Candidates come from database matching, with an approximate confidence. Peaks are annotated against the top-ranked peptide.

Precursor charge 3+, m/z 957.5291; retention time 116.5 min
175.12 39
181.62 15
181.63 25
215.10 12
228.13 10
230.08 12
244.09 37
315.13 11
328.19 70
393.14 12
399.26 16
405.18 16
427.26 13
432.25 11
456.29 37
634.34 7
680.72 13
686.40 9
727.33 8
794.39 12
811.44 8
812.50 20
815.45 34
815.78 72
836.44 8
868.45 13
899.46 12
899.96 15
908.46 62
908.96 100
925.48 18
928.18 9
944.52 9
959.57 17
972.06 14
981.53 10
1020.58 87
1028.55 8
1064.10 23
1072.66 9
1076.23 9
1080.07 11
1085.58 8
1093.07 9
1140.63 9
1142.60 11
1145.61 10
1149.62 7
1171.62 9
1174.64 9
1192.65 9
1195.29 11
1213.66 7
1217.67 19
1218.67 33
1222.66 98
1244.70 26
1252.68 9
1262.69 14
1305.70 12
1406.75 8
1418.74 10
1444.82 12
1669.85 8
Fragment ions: 1222.66 is y25++, 1020.58 is y21++, 328.19 is b3, 1064.10 is y22++, 399.26 is a4, 405.18 is int PGYS, 972.06 is y20++, 868.45 is y8, 427.26 is b4, 215.10 is b2, 981.53 is y9, 1252.68 is y12, 811.44 is y7, 1213.66 is y25-H2O++
Possible identities:
- VDLVPGYSPPGPGVLAVSALLGHGLDELK: high, 90%
PTMs: none
Elemental formula: C132H212N32O39
Monoisotopic mass: 2869.5589 Da
Precursor mass error: +2.3 ppm
Matched intensity: 31%
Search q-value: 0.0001
Order not shown by the fragments: V1-D2, P5-Y7, P10-V17, S18-L20, H23-K29

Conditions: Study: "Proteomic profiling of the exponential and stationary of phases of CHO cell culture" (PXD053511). The sample comes from Cricetulus griseus. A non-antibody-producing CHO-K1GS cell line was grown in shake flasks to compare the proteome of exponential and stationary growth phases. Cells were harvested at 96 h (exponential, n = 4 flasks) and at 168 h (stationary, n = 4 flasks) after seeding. Protein cleavage by trypsin. Instrument and fragmentation method: Orbitrap Eclipse, HCD.